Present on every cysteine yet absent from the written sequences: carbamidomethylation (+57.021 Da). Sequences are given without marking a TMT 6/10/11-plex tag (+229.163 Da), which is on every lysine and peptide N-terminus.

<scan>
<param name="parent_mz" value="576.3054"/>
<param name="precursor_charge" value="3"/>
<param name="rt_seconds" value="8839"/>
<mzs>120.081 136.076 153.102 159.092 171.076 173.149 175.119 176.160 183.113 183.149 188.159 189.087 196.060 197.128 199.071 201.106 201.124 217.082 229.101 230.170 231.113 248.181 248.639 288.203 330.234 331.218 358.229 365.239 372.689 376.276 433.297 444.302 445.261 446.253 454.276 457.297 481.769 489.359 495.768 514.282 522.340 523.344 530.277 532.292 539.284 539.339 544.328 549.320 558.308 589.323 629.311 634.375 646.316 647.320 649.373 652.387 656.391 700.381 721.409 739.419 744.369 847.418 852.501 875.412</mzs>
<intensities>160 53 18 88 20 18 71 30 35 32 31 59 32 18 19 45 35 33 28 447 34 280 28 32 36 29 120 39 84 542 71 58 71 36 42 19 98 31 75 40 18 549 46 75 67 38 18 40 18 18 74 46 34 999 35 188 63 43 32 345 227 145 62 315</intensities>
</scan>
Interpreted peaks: y1 +K (376.276); y2 +F (523.344); y3 +E (652.387); y4 +S (739.419); y5 +L (852.501); b1 +Q (358.229); b2 +S (445.261); b3 +S (532.292); b4 +D (647.320); b5 +P (744.369); b6 +M (875.412); y3-H2O (634.375); y4-H2O (721.409); b3-H2O (514.282); b4-H2O (629.311); a1 (330.234); a6 (847.418); LS-H2O internal (183.113); SE-CO internal (189.087); SE-H2O internal (199.071); PM-CO internal (201.106); LS internal (201.124); SE internal (217.082); PM internal (229.101); F immonium (120.081); cleaved tag (230.170)
Likeliest peptide: QSSDPMLSEFK
Chance of being right: 99%
Close rivals: n/a
Modified residues: only the fixed ones
Precursor mass error: -4.0 ppm
Intensity explained: 72%
Cleavages seen: 10 of 10
Order not fixed by the main ion series: none

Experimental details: The sample under study is from Homo sapiens. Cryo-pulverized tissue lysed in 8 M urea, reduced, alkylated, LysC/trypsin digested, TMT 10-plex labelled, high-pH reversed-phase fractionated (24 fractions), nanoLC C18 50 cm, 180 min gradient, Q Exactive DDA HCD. Conditions of this sample: material: lung tissue; clinical group: never-smoker lung adenocarcinoma without EGFR or ALK alteration; extract: tryptic peptides, high-pH reversed-phase fraction, global proteome; fraction: 9. Digestion was done with trypsin. These are HCD spectra acquired on Q Exactive.